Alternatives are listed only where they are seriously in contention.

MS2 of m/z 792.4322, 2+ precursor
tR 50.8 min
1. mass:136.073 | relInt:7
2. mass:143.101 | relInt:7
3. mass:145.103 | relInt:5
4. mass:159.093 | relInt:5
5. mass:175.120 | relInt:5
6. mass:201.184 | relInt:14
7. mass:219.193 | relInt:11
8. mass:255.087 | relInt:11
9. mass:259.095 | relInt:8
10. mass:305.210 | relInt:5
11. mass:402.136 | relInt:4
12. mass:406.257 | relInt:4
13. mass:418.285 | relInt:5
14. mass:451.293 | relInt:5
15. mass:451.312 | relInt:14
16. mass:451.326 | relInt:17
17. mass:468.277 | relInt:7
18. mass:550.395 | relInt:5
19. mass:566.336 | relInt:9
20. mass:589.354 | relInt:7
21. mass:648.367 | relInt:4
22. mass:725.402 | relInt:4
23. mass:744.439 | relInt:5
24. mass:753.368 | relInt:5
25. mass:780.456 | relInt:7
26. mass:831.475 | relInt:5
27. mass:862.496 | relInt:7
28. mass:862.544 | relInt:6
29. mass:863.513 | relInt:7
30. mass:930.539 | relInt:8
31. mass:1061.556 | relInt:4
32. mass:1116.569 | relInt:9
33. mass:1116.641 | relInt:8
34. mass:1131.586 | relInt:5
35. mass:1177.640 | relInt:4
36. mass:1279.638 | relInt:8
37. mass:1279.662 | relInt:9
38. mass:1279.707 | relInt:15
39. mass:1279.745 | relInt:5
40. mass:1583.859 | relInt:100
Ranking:
1) [iTRAQ8plex]-YGEVIEAVIMR, 90%
Modified residues: an iTRAQ 8-plex tag on the N-terminus
Calculated monoisotopic mass: 1582.8696 Da
Mass error: -12.4 ppm
Intensity explained: 10%
Bonds covered: 5 of 10
Measured neutral mass: 1582.850 Da
Interpreted peaks: 136.07 imm Y, 175.12 y1, 468.28 b1, 589.35 y5, 831.48 y7, 930.54 y8

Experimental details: Species of origin: Arachis hypogaea. The sample: run type: fraction series; material: shell; extract: high-pH reversed-phase peptide fraction; itraq channels: mixed treatment conditions. The peptides come from proteins digested with trypsin. Recorded on TripleTOF 5600.